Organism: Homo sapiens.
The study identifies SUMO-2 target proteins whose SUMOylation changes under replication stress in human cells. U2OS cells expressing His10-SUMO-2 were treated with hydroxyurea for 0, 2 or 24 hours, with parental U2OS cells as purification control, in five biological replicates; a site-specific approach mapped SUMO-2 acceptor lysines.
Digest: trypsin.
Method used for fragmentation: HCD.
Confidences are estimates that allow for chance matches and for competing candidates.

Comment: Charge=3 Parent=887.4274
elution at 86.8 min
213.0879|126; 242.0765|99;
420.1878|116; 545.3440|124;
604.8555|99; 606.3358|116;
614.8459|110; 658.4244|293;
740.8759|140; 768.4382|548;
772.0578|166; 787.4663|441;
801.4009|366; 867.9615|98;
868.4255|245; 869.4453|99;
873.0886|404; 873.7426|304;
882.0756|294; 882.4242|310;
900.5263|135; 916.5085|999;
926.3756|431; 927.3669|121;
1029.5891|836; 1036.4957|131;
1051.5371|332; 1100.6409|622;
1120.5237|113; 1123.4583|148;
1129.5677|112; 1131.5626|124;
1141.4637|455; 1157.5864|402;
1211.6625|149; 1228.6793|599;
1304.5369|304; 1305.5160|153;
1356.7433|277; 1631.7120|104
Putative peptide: (+43.01)-SESPDHMVSQYQQALEEIERLK - confident, 99%
Elemental formula: C112H178N32O41S | Theoretical neutral mass: 2659.2548 Da | Precursor error: +2.1 ppm | Share of listed intensity explained: 66% | Bonds covered: 12 of 21 | Measured neutral mass: 2659.260 Da
What each peak is:
213.0879 → internal PD
242.0765 → b2-H2O+
420.1878 → internal QYQ
545.3440 → y4+
606.3358 → y10-NH3++
614.8459 → y10++
658.4244 → y5+
772.0578 → y19+++
787.4663 → y6+
867.9615 → y14++
916.5085 → y7+
926.3756 → b8+
1029.5891 → y8+
1051.5371 → y17++
1100.6409 → y9+
1123.4583 → b10-H2O+
1141.4637 → b10+
1157.5864 → y19++
1211.6625 → y10-NH3+
1228.6793 → y10+
1304.5369 → b11+
1356.7433 → y11+